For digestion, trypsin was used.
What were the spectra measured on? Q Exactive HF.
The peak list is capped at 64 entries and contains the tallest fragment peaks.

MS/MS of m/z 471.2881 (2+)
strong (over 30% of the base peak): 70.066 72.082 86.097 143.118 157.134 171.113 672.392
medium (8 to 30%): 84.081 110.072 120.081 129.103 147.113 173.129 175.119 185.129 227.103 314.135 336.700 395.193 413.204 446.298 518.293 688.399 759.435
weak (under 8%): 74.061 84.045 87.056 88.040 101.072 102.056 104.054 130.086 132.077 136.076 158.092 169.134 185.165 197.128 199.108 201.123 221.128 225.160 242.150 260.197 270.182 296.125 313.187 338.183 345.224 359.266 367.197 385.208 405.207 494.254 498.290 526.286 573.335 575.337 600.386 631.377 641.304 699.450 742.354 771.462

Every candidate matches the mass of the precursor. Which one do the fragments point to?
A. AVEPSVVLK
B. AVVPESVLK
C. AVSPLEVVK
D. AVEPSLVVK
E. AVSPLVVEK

B

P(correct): 99%
Peak labels: 70.066 [Imm-P]; 72.082 [Imm-V]; 84.045 [Imm-E-H2O]; 84.081 [Imm-K-NH3]; 86.097 [Imm-L/I]; 102.056 [Imm-E]; 129.103 [y1-H2O]; 130.086 [y1-NH3]; 143.118 [a2]; 147.113 [y1]; 169.134 [internal VP-CO]; 171.113 [b2]; 197.128 [internal VP]; 199.108 [internal PE-CO]; 227.103 [internal PE]; 260.197 [y2]; 270.182 [b3]; 296.125 [internal PES-H2O]; 314.135 [internal PES]; 336.700 [y6 2+]; 359.266 [y3]; 413.204 [internal VPES]; 446.298 [y4]; 526.286 [internal PESVL]; 575.337 [y5]; 672.392 [y6]; 771.462 [y7]
Likely interfering peptide: AIAGIITER, 2+, precursor 472.28. Ions: 175.119 [y1]; 185.129 [b2]; 313.187 [b4]; 405.207 [y3]; 518.293 [y4]; 631.377 [y5]; 688.399 [y6]; 759.435 [y7]